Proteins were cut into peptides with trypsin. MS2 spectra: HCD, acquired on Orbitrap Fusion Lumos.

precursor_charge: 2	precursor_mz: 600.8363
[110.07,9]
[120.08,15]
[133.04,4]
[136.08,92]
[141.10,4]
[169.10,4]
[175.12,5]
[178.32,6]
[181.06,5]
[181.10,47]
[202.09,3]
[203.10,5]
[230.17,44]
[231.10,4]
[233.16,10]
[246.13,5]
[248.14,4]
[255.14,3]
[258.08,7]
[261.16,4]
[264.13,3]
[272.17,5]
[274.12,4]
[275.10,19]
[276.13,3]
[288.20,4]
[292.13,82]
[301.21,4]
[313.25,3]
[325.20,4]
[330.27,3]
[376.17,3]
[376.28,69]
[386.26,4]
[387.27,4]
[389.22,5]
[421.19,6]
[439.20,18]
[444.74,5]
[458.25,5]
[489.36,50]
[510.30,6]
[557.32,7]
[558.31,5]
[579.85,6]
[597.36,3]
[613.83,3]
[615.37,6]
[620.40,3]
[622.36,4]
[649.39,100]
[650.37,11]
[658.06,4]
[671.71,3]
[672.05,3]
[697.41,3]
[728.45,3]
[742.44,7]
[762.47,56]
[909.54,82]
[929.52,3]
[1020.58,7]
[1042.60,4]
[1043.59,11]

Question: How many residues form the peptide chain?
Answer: It has 7 residues.

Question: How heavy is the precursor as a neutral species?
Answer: By the relation M = (m/z − 1.00728) × 2, M is 1199.658 Da.

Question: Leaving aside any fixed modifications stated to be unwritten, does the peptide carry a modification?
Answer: Yes, modified as follows: carbamidomethylation on C5 and a TMT 6/10/11-plex tag on K7.

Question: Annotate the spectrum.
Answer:
  120.08 F immonium
  133.04 C(cam) immonium
  136.08 Y immonium
  230.17 intact tag
  233.16 int. FL-28
  248.14 int. QF-28
  261.16 int. FL
  264.13 a2
  274.12 b2-18
  275.10 b2-17
  276.13 int. QF
  292.13 b2
  376.28 y1
  389.22 int. QFL
  421.19 b3-18
  439.20 b3
  489.36 y2
  649.39 y3
  762.47 y4
  909.54 y5
  1020.58 y6-17

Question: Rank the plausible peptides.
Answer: YQFLC[Carbamidomethyl]LK[TMT6plex] (99%)

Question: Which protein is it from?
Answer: Tubulin-specific chaperone E (TBCE, Q15813), residues 418 to 424.

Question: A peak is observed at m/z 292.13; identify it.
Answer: The identity of the m/z 292.13 peak is b2: the first 2 residues (YQ), charge 1+.

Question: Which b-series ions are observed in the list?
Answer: b2 and b3.